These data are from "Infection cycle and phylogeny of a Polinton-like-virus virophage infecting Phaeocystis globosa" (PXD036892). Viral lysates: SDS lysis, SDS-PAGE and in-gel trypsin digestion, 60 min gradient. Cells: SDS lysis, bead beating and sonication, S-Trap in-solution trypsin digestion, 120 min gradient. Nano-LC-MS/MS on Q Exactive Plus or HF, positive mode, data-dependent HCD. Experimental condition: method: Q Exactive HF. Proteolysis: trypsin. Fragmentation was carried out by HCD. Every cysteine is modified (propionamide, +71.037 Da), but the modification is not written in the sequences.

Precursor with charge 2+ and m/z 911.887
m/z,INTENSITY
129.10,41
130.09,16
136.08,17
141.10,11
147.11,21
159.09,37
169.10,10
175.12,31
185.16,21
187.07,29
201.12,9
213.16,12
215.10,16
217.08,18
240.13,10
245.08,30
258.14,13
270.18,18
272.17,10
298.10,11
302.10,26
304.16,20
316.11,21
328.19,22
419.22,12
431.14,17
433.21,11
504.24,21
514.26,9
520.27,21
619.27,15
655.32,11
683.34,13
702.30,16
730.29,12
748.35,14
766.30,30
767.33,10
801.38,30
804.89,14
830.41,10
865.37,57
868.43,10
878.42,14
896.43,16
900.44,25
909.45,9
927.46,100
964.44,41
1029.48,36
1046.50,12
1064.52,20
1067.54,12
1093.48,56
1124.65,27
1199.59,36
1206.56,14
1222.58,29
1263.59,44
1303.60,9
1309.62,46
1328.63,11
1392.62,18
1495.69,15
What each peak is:
mz,ion
175.12,y1
304.16,y2
433.21,y3
504.24,y4
619.27,y5
766.30,y6
865.37,y7
964.44,y8
1093.48,y9
1206.56,y10
1263.59,y11
1392.62,y12
245.08,b2
302.10,b3
431.14,b4
730.29,b7
702.30,y6-CH4SO
801.38,y7-CH4SO
900.44,y8-CH4SO
1029.48,y9-CH4SO
1199.59,y11-CH4SO
1328.63,y12-CH4SO
217.08,a2
298.10,internal-EGE-H2O
316.11,internal-EGE
328.19,internal-EVV
Putative IDs:
1. DEGEEGLEVVM[Oxidation]DAEER [99%]
PTMs: oxidation on M11
Elemental formula: C72H115N19O34S
Intensity explained: 48%
Bond coverage: 14 of 15
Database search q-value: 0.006
Protein match: Ribosome recycling factor domain-containing protein (PANT1444_LOCUS6388, A0A7S0EBF2)
Observed mass: 1821.759 Da
Residues the ladder does not order: D1-E2